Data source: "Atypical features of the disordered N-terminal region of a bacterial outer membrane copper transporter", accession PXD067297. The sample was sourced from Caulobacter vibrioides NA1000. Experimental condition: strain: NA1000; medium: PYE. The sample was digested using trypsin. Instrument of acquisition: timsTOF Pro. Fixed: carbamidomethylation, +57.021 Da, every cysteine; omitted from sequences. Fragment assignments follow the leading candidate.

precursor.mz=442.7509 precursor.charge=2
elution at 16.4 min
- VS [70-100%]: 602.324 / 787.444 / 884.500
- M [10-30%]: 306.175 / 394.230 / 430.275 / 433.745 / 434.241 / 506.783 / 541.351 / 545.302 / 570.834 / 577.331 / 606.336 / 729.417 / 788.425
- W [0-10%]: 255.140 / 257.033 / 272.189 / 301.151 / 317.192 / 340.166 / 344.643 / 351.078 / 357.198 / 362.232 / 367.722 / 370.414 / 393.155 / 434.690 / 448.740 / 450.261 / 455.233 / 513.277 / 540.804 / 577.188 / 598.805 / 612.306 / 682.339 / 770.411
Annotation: 602.324 y6 | 787.444 y8 | 430.275 y4 | 545.302 y5 | 433.745 precursor-H2O²⁺ | 434.241 precursor-NH3²⁺ | 301.151 KGD internal | 357.198 y7-NH3²⁺ | 317.192 y3 | 770.411 y8-NH3
Peptide: PGKGDLAAR
Certainty: very strong
Modifications: none | Molecular formula: C37H65N13O12 | Theoretical neutral mass: 883.4876 Da | Precursor error: -0.4 ppm | Share of listed intensity explained: 41% | Bond coverage: 5 of 8 | Protein match: DUF885 domain-containing protein (CCNA_03382, A0A0H3CCY9) | Observed mass: 883.487 Da | Peptide ends: one end was not made by the enzyme | Order not fixed by the main ion series: G2-K3, A7-R9